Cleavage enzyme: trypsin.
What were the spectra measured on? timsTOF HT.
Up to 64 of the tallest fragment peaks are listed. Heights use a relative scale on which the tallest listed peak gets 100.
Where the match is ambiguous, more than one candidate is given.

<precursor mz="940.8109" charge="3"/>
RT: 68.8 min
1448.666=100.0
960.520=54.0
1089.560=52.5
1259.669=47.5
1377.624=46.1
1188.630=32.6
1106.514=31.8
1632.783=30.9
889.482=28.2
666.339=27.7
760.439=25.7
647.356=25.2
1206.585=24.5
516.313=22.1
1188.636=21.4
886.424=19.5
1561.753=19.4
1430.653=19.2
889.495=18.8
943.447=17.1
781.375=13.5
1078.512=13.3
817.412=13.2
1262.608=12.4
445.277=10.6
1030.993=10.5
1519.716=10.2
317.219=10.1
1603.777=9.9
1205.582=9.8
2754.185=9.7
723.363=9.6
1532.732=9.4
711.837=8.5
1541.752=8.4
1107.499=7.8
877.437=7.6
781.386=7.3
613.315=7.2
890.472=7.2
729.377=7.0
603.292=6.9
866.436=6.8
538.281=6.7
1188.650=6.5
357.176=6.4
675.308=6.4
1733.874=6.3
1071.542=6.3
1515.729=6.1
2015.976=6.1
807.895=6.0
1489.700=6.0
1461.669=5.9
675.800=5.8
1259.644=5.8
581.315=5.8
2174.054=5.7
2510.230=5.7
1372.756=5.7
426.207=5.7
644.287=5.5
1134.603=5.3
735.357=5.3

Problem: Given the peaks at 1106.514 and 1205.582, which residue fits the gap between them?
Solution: The gap comes to 99.068. The residue that fits is valine (V), residue mass 99.068.

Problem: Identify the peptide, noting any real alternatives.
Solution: GIVHMQGYGYVGDAIAVEAELMAQVAK
Confidence: 0.99

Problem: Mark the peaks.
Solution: 317.22 -> y3 | 357.18 -> int(GDAI) | 445.28 -> y4 | 516.31 -> y5 | 538.28 -> b5 | 603.29 -> b11++ | 647.36 -> y6 | 666.34 -> b6 | 723.36 -> b7 | 760.44 -> y7 | 781.38 -> b15++ | 807.90 -> b16-H2O++ | 866.44 -> b17++ | 886.42 -> b8 | 889.48 -> y8 | 943.45 -> b9 | 960.52 -> y9 | 1030.99 -> b20++ | 1071.54 -> y10-H2O | 1078.51 -> a10 | 1089.56 -> y10 | 1106.51 -> b10 | 1188.63 -> y11 | 1205.58 -> b11 | 1259.67 -> y12 | 1262.61 -> b12 | 1372.76 -> y13 | 1377.62 -> b13 | 1430.65 -> b14-H2O | 1448.67 -> b14 | 1561.75 -> b15 | 1632.78 -> b16 | 2174.05 -> b21

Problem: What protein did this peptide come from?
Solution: Multifunctional fusion protein (fabZ, A0A3M7LD04), residues 435 to 461.

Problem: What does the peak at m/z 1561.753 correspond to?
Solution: You are looking at b15 at m/z 1561.753, which corresponds to the first 15 residues (GIVHMQGYGYVGDAI), charge 1+.